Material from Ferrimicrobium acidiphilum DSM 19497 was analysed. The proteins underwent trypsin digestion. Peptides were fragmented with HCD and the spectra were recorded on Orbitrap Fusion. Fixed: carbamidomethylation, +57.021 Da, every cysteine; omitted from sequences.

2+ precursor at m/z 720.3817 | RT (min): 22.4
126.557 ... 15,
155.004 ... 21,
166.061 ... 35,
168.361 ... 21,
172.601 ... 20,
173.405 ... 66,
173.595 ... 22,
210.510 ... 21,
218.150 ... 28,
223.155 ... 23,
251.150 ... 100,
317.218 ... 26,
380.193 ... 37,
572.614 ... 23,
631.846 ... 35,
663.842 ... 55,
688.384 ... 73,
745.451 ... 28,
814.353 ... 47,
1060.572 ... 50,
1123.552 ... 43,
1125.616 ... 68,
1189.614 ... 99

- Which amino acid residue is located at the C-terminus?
  Lysine (K)

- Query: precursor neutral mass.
  Evaluating 2 × (m/z − 1.00728) gives 1438.749 Da.

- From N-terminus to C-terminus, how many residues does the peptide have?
  Number of residues: 13.

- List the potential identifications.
  LHEETGM[Oxidation]PIVVAK - 0.99

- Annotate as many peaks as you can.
  y2 (218.150); a2 (223.155); b2 (251.150); y3 (317.218); b3 (380.193); y12-64^2+ (631.846); y12^2+ (663.842); prec-64^2+ (688.384); y10 (1060.572); b10 (1123.552); y11-64 (1125.616); y11 (1189.614)

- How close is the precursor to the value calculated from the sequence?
  The deviation from the calculated m/z of 720.3818 is -0.1 ppm.